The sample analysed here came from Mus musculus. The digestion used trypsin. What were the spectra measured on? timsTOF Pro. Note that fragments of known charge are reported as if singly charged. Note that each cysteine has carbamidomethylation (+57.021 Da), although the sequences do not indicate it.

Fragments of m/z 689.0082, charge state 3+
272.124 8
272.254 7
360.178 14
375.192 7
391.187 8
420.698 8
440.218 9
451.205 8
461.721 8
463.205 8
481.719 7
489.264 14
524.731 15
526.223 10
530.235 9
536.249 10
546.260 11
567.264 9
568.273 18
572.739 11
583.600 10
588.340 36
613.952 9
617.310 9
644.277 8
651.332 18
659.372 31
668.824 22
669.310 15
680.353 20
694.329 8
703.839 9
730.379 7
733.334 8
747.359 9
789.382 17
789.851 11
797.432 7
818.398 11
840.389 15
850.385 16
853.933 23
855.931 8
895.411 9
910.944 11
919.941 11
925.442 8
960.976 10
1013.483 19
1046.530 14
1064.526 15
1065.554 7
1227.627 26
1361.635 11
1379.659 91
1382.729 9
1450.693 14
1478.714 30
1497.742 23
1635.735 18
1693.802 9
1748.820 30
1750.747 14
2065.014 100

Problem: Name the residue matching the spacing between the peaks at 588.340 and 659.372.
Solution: The two peaks differ by 71.032; this matches alanine (A), residue mass 71.037.

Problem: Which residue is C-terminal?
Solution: The residue is lysine (K).

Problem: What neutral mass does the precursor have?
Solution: M = (m/z − 1.00728) × 3 = 2064.003 Da.

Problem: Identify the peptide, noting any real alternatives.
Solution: INMAHLCIVGCHAVN[+0.9840]GVAK (90%)

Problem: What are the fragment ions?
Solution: 489.264 -> y5, 588.340 -> y6, 659.372 -> y7, 1013.483 -> y10, 818.398 -> y15++, 853.933 -> y16++, 567.264 -> b5, 680.353 -> b6, 840.389 -> b7, 420.698 -> b7++, 703.839 -> b12++, 1748.820 -> b16, 910.944 -> y17-NH3++, 2065.014 -> precursor, 272.124 -> int VN[+0.9840]G

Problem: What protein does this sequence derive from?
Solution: Glycogen phosphorylase, liver form (Pygl, Q9ET01), residues 440 to 458.

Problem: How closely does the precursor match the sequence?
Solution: The m/z should be 689.0095 in theory, so the error is -1.9 ppm.

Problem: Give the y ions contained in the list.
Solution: y5, y6, y7, y10, y15 and y16.

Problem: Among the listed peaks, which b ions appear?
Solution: b5, b6, b7, b12 and b16.